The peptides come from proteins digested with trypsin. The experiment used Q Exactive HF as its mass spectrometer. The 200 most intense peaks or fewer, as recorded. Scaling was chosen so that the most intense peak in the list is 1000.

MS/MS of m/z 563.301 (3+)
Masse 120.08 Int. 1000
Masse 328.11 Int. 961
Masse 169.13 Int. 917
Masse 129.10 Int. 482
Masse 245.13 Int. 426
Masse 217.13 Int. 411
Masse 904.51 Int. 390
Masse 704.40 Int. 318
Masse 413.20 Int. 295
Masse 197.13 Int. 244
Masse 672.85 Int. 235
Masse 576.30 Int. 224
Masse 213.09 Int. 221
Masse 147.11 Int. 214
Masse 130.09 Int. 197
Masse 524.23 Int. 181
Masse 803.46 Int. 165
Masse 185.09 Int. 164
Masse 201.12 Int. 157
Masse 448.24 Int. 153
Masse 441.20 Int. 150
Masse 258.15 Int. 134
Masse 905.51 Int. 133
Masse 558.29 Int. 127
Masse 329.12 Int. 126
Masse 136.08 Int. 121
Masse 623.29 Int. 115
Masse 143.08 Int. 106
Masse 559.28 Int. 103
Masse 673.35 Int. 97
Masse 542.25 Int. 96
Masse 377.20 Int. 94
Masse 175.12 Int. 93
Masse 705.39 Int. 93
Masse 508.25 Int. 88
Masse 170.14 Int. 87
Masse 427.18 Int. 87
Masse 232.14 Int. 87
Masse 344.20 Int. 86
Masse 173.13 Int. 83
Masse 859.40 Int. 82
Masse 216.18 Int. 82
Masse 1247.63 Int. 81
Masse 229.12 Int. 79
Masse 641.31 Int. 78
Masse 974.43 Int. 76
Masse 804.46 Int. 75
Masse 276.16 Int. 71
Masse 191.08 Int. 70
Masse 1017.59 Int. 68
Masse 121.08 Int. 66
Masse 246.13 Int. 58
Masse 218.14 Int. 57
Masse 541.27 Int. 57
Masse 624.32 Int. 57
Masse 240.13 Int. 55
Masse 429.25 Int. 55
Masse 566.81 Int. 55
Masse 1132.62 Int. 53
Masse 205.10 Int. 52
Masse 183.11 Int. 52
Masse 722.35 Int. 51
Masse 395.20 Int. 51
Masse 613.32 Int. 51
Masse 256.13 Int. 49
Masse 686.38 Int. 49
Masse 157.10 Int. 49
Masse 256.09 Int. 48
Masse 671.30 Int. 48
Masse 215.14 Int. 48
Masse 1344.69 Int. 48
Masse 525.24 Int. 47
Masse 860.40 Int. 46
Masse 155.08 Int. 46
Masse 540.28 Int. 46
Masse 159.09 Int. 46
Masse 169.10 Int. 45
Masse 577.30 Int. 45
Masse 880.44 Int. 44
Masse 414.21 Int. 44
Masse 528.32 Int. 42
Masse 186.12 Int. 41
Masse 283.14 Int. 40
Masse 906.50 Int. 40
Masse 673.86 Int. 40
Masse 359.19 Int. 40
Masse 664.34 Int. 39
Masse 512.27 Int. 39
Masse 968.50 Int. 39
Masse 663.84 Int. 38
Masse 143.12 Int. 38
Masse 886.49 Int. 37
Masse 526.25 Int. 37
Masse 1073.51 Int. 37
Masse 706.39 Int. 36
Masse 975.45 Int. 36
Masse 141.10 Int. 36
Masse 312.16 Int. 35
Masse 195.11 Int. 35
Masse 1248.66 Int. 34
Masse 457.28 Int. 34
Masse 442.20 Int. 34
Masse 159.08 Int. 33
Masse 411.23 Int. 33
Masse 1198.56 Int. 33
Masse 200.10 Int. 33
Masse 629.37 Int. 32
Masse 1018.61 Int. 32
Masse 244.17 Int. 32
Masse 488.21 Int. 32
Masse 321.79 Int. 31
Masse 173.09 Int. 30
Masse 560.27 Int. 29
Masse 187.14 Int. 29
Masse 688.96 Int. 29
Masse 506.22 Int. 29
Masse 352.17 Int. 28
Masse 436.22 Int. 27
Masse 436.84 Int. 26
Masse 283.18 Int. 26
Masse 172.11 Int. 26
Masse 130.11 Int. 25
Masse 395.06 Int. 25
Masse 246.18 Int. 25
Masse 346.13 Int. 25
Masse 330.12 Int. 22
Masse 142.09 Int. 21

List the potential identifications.
FPVPDDITVKQATEK
Posterior probability: 0.99

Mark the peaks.
imm F = 120.08, imm F M+1 = 121.08, y_1-H2O+ = 129.10, y_1-NH3+ = 130.09, y_1-H2O+ M+1 = 130.11, y_1+ = 147.11, AT-H2O internal = 155.08, PV-CO internal = 169.13, PV-CO internal M+1 = 170.14, QA-CO internal = 172.11, AT internal = 173.09, TV-CO internal = 173.13, TV-H2O internal = 183.11, PD-CO internal = 185.09, IT-CO internal = 187.14, PV internal = 197.13, QA internal = 200.10, TV internal = 201.12, PD internal = 213.09, IT internal = 215.14, a_2+ = 217.13, a_2+ M+1 = 218.14, DI internal = 229.12, b_2+ = 245.13, b_2+ M+1 = 246.13, y_2-H2O+ = 258.15, y_2+ = 276.16, VPD internal = 312.16, PDD internal = 328.11, PDD internal M+1 = 329.12, PDD internal M+2 = 330.12, b_3+ = 344.20, y_3-H2O+ = 359.19, y_3+ = 377.20, VPDD internal = 427.18, KQAT internal = 429.25, PDDI internal = 441.20, PDDI internal M+1 = 442.20, y_4+ = 448.24, TVKQ internal = 457.28, PVPDD internal = 524.23, PVPDD internal M+1 = 525.24, PDDIT internal = 542.25, y_5-H2O+ = 558.29, y_10++ = 566.81, y_5+ = 576.30, y_5+ M+1 = 577.30, PDDITV internal = 641.31, y_12-H2O++ = 663.84, y_12-NH3++ = 664.34, b_6+ = 671.30, y_12++ = 672.85, y_12++ M+1 = 673.35, y_12++ M+2 = 673.86, y_6-H2O+ = 686.38, y_6+ = 704.40, y_6+ M+1 = 705.39, y_6+ M+2 = 706.39, y_7+ = 803.46, y_7+ M+1 = 804.46, y_8-H2O+ = 886.49, y_8+ = 904.51, y_8+ M+1 = 905.51, y_9+ = 1017.59, y_10+ = 1132.62, y_11+ = 1247.63, y_12+ = 1344.69

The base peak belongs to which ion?
The peak at m/z 120.08 is assigned to imm F, which represents the immonium ion of phenylalanine.

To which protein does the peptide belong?
Class I hydrophobin 1 (rodA, P41746, Aspergillus fumigatus), residues 41 to 55 (shared; other genes: 5).

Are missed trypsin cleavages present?
1 left uncut: after K10.